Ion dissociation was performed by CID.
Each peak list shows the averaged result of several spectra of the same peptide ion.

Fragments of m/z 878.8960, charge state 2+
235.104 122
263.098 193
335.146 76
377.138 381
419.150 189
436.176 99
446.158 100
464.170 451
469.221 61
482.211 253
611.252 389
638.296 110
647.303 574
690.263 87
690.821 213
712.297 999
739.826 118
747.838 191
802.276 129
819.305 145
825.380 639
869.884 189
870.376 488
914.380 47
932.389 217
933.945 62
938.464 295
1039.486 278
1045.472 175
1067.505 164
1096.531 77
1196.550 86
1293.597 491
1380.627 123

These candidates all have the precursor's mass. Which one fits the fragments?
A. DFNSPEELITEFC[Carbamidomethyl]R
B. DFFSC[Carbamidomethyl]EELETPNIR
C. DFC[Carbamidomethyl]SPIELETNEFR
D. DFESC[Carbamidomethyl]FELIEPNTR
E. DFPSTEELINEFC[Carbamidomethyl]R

Result: A, DFNSPEELITEFC[Carbamidomethyl]R.

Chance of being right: 99%
Ion assignments:
mz,ion
712.30,y5
825.38,y6
647.30,y10++
1293.60,y10
870.38,p-NH3++
464.17,b4
611.25,y4
377.14,b3
938.46,y7
482.21,y3
932.39,b8
690.82,y11++
263.10,b2
747.84,y12++
869.88,p-H2O++
1045.47,b9
1067.51,y8
819.31,b7
802.28,b7-NH3
1380.63,y11
235.10,a2
638.30,y10-H2O++
446.16,b4-H2O
436.18,a4
690.26,b6
1196.55,y9
335.15,y2
469.22,internal-PEEL
914.38,b8-H2O